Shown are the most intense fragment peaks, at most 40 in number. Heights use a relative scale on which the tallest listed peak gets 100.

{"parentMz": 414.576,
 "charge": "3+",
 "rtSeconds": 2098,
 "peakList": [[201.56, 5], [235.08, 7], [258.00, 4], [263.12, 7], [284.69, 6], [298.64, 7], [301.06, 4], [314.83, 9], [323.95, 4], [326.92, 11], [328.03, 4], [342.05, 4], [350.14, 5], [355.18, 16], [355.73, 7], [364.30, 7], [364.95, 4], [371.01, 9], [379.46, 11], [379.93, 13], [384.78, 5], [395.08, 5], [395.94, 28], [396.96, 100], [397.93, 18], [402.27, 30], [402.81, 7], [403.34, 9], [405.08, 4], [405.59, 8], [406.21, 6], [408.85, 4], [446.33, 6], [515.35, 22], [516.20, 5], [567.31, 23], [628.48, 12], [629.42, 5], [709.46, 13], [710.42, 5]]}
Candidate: EKNELILPASK 99%
PTMs: none | Share of listed intensity explained: 26% | Backbone bonds with an ion: 3 of 10 | Protein's organism: Arabidopsis thaliana | Observed mass: 1240.706 Da
Ion assignments:
  314.83 y6(2+)
  355.18 b3-NH3 or b6-H2O(2+)
  364.30 b6(2+)
  402.27 y4
  515.35 y5
  516.20 y5 13C
  628.48 y6
  629.42 y6 13C
  709.46 b6-H2O

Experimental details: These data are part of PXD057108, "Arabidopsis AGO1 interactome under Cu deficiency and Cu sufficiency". The sample material stems from Arabidopsis thaliana. The protease here was trypsin. Acquisition: CID on Orbitrap Fusion. Fragment masses are of low resolution, good to about 0.5 m/z.